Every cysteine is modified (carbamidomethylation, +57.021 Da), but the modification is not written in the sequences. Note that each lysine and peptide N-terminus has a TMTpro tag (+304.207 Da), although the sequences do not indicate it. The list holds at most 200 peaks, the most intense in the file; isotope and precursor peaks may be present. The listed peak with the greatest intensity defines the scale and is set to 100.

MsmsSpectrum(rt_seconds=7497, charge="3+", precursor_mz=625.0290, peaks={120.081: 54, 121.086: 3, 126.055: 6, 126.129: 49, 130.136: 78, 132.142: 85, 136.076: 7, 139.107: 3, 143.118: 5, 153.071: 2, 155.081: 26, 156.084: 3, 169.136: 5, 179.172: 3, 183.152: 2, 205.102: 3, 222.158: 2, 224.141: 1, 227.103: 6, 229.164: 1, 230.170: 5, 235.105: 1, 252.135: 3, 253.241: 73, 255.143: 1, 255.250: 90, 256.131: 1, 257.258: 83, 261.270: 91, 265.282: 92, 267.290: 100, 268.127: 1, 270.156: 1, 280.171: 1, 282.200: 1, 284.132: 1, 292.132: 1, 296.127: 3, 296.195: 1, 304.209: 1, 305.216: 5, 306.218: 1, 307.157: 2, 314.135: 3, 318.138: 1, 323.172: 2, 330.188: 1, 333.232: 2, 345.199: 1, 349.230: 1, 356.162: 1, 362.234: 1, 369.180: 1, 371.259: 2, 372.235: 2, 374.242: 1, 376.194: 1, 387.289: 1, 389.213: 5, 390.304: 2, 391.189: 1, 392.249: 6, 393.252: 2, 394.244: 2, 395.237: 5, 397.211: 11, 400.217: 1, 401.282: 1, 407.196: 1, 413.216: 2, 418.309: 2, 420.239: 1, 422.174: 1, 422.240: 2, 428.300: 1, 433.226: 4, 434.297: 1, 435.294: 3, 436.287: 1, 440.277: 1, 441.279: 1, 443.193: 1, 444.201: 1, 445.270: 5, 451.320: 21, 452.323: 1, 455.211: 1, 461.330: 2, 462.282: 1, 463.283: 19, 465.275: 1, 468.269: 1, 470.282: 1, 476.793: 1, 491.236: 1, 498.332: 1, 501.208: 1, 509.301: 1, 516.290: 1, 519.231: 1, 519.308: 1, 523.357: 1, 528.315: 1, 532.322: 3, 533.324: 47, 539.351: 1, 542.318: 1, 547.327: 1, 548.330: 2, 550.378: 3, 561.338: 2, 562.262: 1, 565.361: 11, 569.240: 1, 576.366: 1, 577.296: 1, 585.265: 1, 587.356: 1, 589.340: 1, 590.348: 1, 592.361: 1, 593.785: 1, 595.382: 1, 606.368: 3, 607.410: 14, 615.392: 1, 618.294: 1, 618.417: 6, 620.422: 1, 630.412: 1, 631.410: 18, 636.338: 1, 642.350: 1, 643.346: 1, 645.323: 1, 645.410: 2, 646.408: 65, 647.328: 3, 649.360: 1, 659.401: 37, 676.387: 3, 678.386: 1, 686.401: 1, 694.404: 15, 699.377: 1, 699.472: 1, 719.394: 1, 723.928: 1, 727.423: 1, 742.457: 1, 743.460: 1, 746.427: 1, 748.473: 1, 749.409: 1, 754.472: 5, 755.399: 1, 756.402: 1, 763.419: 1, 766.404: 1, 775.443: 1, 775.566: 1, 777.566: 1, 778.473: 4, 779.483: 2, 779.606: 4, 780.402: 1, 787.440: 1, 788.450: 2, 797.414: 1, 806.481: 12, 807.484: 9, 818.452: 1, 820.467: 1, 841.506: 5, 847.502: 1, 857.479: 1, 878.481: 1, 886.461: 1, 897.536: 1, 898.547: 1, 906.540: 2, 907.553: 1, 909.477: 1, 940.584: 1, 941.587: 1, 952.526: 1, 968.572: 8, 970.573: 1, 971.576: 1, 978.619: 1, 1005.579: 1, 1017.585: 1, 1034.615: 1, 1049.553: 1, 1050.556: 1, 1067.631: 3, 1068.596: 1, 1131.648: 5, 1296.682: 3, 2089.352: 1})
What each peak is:
* 120.081 = immonium F
* 121.086 = immonium F isotope
* 126.129 = reporter
* 130.136 = reporter
* 132.142 = reporter
* 304.209 = y3 2+
* 305.216 = whole tag
* 306.218 = whole tag isotope
* 392.249 = b1
* 393.252 = b1 isotope
* 434.297 = y1-NH3
* 435.294 = a2
* 445.270 = b2-H2O
* 451.320 = y1
* 452.323 = y1 isotope
* 463.283 = b2
* 542.318 = b3-H2O
* 550.378 = y2
* 607.410 = y3
* 631.410 = a4
* 659.401 = b4
* 754.472 = y4
* 778.473 = a5
* 779.483 = a5 isotope
* 788.450 = b5-H2O
* 806.481 = b5
* 841.506 = y5
* 952.526 = y6-H2O
Plausible peptides:
1. SAPVFPESFGVK	0.99
PTMs: only the fixed ones; Calculated monoisotopic mass: 1872.0642 Da; Mass error: +0.5 ppm; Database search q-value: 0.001; Order not fixed by the main ion series: P3-V4, P6-E7
Further peaks fit a co-eluting peptide: IDIPPGAVLENK, charge 3, m/z 625.38; its peaks: b2 533.324, y2 565.361, b3 646.408, y3 694.404, b4 743.460, y4 807.484, b6 897.536, b7 968.572, y7 1034.615

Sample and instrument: Taxon: Cricetulus griseus. Recorded for this sample: run type: fraction series; strain: CHO-K1 GS; material: cells; extract: tryptic peptides, high pH reversed-phase fraction; fraction: fraction 3. The peptides come from proteins digested with trypsin. Spectra from timsTOF Pro.